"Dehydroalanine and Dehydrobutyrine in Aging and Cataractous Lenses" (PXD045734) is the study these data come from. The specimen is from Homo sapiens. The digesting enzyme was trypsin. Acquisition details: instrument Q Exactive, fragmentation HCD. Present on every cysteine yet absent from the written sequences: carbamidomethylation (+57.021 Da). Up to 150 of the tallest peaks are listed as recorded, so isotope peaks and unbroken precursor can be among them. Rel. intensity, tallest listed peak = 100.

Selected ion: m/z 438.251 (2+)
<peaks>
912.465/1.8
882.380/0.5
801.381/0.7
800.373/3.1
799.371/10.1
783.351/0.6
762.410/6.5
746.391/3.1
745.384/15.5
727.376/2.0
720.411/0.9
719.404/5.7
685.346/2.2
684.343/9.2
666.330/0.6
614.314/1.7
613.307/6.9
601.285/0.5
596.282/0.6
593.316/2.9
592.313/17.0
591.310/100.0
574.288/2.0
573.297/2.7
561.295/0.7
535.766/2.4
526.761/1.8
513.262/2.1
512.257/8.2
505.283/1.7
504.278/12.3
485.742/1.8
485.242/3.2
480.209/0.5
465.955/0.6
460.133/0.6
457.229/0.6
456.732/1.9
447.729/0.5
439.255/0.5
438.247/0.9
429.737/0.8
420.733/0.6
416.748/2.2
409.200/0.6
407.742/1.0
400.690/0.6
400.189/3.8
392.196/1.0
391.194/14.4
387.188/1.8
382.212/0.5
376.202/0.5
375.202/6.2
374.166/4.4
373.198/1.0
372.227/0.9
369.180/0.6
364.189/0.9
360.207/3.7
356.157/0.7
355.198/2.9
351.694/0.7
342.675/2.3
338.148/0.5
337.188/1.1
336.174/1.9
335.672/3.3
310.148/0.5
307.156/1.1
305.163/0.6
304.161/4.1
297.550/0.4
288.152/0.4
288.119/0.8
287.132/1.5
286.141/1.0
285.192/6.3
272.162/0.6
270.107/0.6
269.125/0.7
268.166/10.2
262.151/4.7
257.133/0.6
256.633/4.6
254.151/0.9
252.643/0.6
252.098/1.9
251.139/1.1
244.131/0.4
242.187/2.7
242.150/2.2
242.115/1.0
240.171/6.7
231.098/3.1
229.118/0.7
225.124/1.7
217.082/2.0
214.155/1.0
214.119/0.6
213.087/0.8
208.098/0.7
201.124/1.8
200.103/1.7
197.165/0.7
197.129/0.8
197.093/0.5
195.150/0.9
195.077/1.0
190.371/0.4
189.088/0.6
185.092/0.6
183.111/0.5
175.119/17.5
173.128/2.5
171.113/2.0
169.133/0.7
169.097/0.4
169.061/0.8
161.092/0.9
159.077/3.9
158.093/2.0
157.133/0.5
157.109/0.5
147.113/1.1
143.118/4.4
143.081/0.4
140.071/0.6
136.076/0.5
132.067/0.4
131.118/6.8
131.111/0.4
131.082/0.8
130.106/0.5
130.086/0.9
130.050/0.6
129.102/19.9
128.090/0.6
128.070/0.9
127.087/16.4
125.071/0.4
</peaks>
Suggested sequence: LK[Carbamyl]SISER (prob. 50%); or [Carbamyl]-LKSISER (prob. 40%)
Localization is not certain.
Annotation for the first candidate: 175.119 -> y1 +R | 304.161 -> y2 +E | 391.194 -> y3 +S | 504.278 -> y4 +I | 252.643 -> y4++ | 591.310 -> y5 +S | 762.410 -> y6 +K[Carbamyl] | 285.192 -> b2 +LK[Carbamyl] | 372.227 -> b3 +S | 157.109 -> y1-H2O | 158.093 -> y1-NH3 | 287.132 -> y2-NH3 | 374.166 -> y3-NH3 | 244.131 -> y4-NH3++ | 573.297 -> y5-H2O | 574.288 -> y5-NH3 | 745.384 -> y6-NH3 | 373.198 -> y6-NH3++ | 268.166 -> b2-NH3 | 355.198 -> b3-NH3 | 429.737 -> p-NH3++ | 173.128 -> internal SI-CO | 183.111 -> internal SI-H2O | 189.088 -> internal SE-CO | 201.124 -> internal SI | 217.082 -> internal SE | 305.163 -> y2 isotope | 392.196 -> y3 isotope | 505.283 -> y4 isotope | 592.313 -> y5 isotope | 593.316 -> y5 2nd isotope | 746.391 -> y6-NH3 isotope